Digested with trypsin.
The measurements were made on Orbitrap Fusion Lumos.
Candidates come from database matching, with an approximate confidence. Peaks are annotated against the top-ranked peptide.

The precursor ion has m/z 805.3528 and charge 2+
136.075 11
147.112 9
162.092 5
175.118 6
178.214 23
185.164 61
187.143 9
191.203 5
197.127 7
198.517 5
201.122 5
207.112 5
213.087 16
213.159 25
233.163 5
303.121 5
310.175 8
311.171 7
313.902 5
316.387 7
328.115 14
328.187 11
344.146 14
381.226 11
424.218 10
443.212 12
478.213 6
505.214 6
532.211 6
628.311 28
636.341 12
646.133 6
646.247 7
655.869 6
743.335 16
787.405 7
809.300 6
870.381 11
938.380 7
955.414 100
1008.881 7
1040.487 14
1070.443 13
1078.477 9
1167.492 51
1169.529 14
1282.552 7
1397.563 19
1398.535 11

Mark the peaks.
147.112 -> y1 +K; 310.175 -> y2 +Y; 424.218 -> y3 +N; 628.311 -> y5 +GF; 743.335 -> y6 +D; 955.414 -> y8 +PD; 478.213 -> y8^2+; 1070.443 -> y9 +D; 1167.492 -> y10 +P; 1397.563 -> y12 +DD; 213.159 -> b2 +VL; 328.187 -> b3 +D; 443.212 -> b4 +D; 938.380 -> y8-NH3; 185.164 -> a2; 213.087 -> int(DP); 328.115 -> int(DDP); 344.146 -> int(LDD); 646.247 -> int(PDDGFN); 136.075 -> Y immonium

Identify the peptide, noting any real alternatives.
VLDDPDPDDGFNYK
Est. probability: 0.99

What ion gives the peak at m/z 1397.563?
m/z 1397.563 is assigned as y12, that is, the last 12 residues (DDPDPDDGFNYK), charge 1+.

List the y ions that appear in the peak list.
y1, y2, y3, y5, y6, y8, y9, y10 and y12.